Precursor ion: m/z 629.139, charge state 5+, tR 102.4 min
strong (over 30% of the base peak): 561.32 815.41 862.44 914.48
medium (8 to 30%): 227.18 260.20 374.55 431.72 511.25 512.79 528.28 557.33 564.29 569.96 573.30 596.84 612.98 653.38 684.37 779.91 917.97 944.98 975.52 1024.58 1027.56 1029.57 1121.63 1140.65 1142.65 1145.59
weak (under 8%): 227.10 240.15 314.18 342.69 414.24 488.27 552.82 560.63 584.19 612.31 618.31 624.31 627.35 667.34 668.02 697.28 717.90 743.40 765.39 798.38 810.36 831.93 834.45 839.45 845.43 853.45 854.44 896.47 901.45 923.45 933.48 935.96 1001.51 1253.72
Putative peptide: KGDLNVGMVLILPEGFELAPPDRVPAEIK, carrying an aluminium ion in place of three protons (+23.958 Da) at an undetermined site
Assignment confidence: probable, 90%
Protein match: Cytochrome f (petA, P23577)
Assignments: y2 = 260.20, y5 = 557.33, y9 = 1024.58, y9^2+ = 512.79, y10 = 1121.63, y10^2+ = 561.32, y10^3+ = 374.55, y11^2+ = 596.84, y12^2+ = 653.38, y13^2+ = 717.90, y17^2+ = 944.98, y18^2+ = 1001.51, y18^3+ = 668.02, y20^3+ = 743.40, b4 = 414.24, b5 = 528.28, b6 = 627.35, b6^2+ = 314.18, b7 = 684.37, b7^2+ = 342.69, b8 = 815.41, b9 = 914.48, b10 = 1027.56, b11 = 1140.65, b12 = 1253.72, b16^2+ = 854.44, y17-H2O^2+ = 935.96, b5-NH3 = 511.25, b7-NH3 = 667.34, b8-NH3 = 798.38, b9-H2O = 896.47, int(LI) = 227.18, int(PE[Cation:Al]GFE) = 584.19, int(PE[Cation:Al]GFEL) = 697.28

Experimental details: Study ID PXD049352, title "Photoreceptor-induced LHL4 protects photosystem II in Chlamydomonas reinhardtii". The sample derives from Chlamydomonas reinhardtii. The study examines how the LHC-like protein LHL4, induced by UV-B and blue light photoreceptor signalling in Chlamydomonas reinhardtii, protects photosystem II under light stress. Crosslinking mass spectrometry was applied to LHL4-containing blue native gel bands from thylakoids to map its interaction with monomeric photosystem II core complexes. Digestion was done with trypsin. Instrument: Orbitrap Exploris 480.